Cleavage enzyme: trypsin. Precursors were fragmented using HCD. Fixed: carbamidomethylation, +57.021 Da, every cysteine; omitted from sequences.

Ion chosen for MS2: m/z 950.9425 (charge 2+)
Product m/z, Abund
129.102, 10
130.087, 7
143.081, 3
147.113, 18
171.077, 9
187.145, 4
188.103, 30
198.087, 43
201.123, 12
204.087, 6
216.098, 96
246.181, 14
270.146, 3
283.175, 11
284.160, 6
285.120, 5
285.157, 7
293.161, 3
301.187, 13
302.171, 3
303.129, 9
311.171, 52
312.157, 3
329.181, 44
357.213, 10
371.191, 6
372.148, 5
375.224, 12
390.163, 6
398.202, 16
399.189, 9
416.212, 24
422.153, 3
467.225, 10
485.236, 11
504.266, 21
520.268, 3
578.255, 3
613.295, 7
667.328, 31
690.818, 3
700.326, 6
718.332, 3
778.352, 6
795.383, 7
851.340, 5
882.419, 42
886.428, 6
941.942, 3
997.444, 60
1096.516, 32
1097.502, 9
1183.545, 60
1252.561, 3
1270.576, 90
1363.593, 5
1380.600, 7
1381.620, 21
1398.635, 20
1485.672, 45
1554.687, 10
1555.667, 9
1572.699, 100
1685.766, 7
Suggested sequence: NTISSQSSVDSQYEEVK (0.99)
Precursor error: +0.4 ppm; Explained intensity: 90%; Order not shown by the fragments: N1-T2
What each peak is:
  129.102 y1-H2O
  130.087 y1-NH3
  147.113 y1
  188.103 a2
  198.087 b2-H2O
  201.123 int IS
  216.098 b2
  246.181 y2
  284.160 int TIS-H2O
  285.120 int SSQ-H2O
  301.187 a3
  302.171 int TIS
  303.129 int SSQ
  311.171 b3-H2O
  312.157 b3-NH3
  329.181 b3
  357.213 y3-H2O
  375.224 y3
  390.163 int SSQS
  398.202 b4-H2O
  399.189 b4-NH3
  416.212 b4
  422.153 int YEE
  485.236 b5-H2O
  504.266 y4
  613.295 b6-H2O
  667.328 y5
  690.818 y12-H2O^2
  700.326 b7-H2O
  718.332 b7
  795.383 y6
  882.419 y7
  886.428 b9-H2O
  941.942 precursor-H2O^2
  997.444 y8
  1096.516 y9
  1183.545 y10
  1252.561 y11-H2O
  1270.576 y11
  1381.620 y12-NH3
  1398.635 y12
  1485.672 y13
  1554.687 y14-H2O
  1555.667 y14-NH3
  1572.699 y14